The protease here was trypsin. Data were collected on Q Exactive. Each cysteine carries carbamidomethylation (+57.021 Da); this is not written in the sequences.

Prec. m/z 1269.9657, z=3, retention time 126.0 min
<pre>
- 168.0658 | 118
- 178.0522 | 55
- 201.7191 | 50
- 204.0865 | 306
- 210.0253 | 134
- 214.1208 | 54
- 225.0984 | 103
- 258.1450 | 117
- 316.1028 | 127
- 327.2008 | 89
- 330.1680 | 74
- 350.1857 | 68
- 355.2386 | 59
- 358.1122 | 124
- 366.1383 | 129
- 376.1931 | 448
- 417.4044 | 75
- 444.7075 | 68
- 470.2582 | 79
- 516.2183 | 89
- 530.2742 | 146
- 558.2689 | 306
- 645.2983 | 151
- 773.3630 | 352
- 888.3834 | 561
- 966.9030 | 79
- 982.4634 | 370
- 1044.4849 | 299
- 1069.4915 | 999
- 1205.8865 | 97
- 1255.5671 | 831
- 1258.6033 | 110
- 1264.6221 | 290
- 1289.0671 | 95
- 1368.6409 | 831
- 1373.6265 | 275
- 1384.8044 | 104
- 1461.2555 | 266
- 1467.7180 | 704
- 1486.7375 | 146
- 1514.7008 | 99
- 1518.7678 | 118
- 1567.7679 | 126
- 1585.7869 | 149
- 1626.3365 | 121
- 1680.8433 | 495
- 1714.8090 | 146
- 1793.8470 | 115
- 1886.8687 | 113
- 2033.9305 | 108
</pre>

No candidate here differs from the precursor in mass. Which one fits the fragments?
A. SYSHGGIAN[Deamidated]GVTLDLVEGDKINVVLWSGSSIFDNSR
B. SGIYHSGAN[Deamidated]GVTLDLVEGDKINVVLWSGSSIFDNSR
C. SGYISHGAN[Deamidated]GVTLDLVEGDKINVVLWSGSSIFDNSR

B: SGIYHSGAN[Deamidated]GVTLDLVEGDKINVVLWSGSSIFDNSR. The number of matched b and y ions is 16 for A, 19 for B and 17 for C.

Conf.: firm, 98%
Labelled peaks: [(225.0984, "int(HS)"), (258.1450, "b3"), (327.2008, "int(INV)"), (330.1680, "int(TLD)"), (376.1931, "y3"), (530.2742, "a5"), (558.2689, "b5"), (645.2983, "b6"), (773.3630, "b8"), (888.3834, "b9"), (982.4634, "y9"), (1044.4849, "b11"), (1069.4915, "y10"), (1255.5671, "y11"), (1258.6033, "b13"), (1368.6409, "y12"), (1373.6265, "b14"), (1467.7180, "y13"), (1486.7375, "b15"), (1567.7679, "b16-H2O"), (1585.7869, "b16"), (1680.8433, "y15"), (1714.8090, "b17"), (1886.8687, "b19")]